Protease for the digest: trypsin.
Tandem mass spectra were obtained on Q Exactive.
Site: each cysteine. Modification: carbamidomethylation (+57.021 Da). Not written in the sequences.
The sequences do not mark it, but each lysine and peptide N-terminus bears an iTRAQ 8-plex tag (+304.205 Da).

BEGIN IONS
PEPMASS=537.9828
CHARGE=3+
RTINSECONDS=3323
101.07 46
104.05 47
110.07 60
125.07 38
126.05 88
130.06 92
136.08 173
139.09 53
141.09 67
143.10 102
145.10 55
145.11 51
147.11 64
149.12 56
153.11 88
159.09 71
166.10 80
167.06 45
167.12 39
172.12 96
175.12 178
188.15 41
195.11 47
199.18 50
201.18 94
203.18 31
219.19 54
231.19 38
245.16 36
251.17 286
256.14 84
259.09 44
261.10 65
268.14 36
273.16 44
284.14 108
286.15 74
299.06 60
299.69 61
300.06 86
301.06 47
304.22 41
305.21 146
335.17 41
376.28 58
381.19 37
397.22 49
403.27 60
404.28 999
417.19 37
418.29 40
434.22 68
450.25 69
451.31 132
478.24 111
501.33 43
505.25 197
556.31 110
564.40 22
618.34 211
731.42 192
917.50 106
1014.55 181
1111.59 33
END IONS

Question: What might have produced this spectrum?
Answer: VPPPWLIAMQR, probability 99%

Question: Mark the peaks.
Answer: 175.12 [y1], 434.22 [y3], 505.25 [y4], 618.34 [y5], 731.42 [y6], 917.50 [y7], 1014.55 [y8], 1111.59 [y9], 556.31 [y9++], 404.28 [b1], 501.33 [b2], 286.15 [y2-NH3], 417.19 [y3-NH3], 376.28 [a1], 167.12 [int PP-CO], 195.11 [int PP], 256.14 [int PW-CO], 284.14 [int PW], 381.19 [int PPW], 397.22 [int PWL], 478.24 [int PPPW], 101.07 [immonium Q], 104.05 [immonium M], 159.09 [immonium W]

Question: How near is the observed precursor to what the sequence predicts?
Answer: Using the theoretical m/z of 537.9831, one obtains an error of -0.5 ppm.

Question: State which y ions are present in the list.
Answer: y1, y3, y4, y5, y6, y7, y8 and y9.

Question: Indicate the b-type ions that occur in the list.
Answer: b1 and b2.